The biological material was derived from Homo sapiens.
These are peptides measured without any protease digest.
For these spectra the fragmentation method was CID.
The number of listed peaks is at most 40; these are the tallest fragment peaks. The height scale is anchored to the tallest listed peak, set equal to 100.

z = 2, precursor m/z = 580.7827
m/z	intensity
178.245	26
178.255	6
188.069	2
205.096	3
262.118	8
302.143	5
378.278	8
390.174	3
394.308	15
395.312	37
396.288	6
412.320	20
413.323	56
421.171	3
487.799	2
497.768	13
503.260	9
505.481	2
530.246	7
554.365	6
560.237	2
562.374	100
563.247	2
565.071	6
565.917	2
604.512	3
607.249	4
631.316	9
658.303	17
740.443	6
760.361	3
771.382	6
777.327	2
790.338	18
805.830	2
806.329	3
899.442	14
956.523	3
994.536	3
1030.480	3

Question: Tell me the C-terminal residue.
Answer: Tryptophan (W)

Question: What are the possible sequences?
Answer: ASLEEQLQGW
Est. probability: 0.99

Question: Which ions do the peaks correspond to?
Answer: 205.096 (y1), 262.118 (y2), 390.174 (y3), 503.260 (y4), 530.246 (b5), 631.316 (y5), 658.303 (b6), 760.361 (y6), 771.382 (b7), 899.442 (b8)
Probably co-isolated: GAAKLLWSEW [z=2] - 421.171 (y3), 554.365 (b6), 607.249 (y4), 740.443 (b7), 956.523 (b9)